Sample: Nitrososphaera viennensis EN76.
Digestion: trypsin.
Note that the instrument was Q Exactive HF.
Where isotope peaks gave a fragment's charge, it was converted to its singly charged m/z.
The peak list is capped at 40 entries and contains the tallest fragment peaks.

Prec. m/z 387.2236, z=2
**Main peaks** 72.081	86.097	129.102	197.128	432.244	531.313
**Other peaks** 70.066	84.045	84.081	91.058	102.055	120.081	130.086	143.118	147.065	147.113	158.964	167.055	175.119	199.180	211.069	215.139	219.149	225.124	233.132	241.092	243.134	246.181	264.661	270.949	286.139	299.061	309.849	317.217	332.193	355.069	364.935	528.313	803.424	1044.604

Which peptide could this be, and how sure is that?
ELVDAVK (prob. 0.99)

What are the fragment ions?
147.11 = y1 | 246.18 = y2 | 317.22 = y3 | 432.24 = y4 | 531.31 = y5 | 243.13 = b2 | 129.10 = y1-H2O | 130.09 = y1-NH3 | 225.12 = b2-H2O | 102.06 = a1 | 215.14 = a2 | 286.14 = int VDA | 72.08 = imm V | 84.05 = imm E-H2O | 84.08 = imm K-NH3 | 86.10 = imm L/I

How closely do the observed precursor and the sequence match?
The computed m/z is 387.2238; the error is therefore -0.5 ppm.

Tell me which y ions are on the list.
y1, y2, y3, y4 and y5.

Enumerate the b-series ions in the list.
b2.